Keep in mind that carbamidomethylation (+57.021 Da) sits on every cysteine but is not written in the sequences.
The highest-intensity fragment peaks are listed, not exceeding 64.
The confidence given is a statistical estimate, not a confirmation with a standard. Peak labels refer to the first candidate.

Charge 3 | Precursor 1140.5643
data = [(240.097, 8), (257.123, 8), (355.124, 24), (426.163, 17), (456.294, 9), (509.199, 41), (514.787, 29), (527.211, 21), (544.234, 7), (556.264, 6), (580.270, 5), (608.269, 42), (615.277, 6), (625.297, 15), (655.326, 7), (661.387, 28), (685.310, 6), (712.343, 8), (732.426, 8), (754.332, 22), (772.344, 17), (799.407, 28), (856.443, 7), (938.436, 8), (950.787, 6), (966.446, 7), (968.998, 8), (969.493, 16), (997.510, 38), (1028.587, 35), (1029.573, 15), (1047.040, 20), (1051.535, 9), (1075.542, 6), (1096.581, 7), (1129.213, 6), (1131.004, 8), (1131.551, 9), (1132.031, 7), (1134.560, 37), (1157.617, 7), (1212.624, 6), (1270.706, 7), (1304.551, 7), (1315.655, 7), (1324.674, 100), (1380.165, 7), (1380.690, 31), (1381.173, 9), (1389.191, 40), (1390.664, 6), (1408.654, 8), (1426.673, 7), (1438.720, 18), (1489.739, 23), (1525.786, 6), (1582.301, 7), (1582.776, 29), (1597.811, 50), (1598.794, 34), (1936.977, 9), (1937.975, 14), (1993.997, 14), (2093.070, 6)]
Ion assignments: 240.097 (b2-NH3), 257.123 (b2), 355.124 (b3-NH3), 426.163 (b4-NH3), 514.787 (y10 2+), 527.211 (b5-NH3), 544.234 (b5), 556.264 (internal PETEV), 625.297 (b6-H2O), 655.326 (internal PETEVV), 661.387 (y6), 732.426 (y7), 754.332 (b7-H2O), 772.344 (b7), 799.407 (y15 2+), 968.998 (y18 2+), 969.493 (y18 2+ iso1), 997.510 (y19 2+), 1028.587 (y10), 1047.040 (y20 2+), 1096.581 (y21 2+), 1134.560 (precursor-H2O 3+), 1157.617 (y11), 1270.706 (y12), 1315.655 (y25-H2O 2+), 1324.674 (y25 2+), 1380.165 (y26-H2O 2+), 1380.690 (y26-NH3 2+), 1389.191 (y26 2+), 1408.654 (b13-H2O), 1426.673 (b13), 1438.720 (y27 2+), 1582.301 (y30 2+), 1597.811 (y15), 1936.977 (y18), 1937.975 (y18 iso1), 1993.997 (y19), 2093.070 (y20)
Likeliest peptide: QQDATVEPETEVVGPELPDDLEPQAAPTSTKK (good, 90%)
Modified residues: none
Elemental formula: C146H235N37O57
Monoisotopic mass: 3418.6628 Da
Mass error: +2.4 ppm
Explained intensity: 70%
Cleavages seen: 14 of 31
Protein match: DNA-directed RNA polymerase I subunit RPA34 (POLR1G, O15446)
Location: 392-423
Organism: Homo sapiens
Neutral mass: 3418.671 Da

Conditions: This one is from Homo sapiens. Sample details: strain: U2OS; treatment: hydroxyurea; time: 2 h; extract: His10-SUMO-2 conjugate purification (denaturing). Protease: trypsin. Spectra were acquired by HCD fragmentation.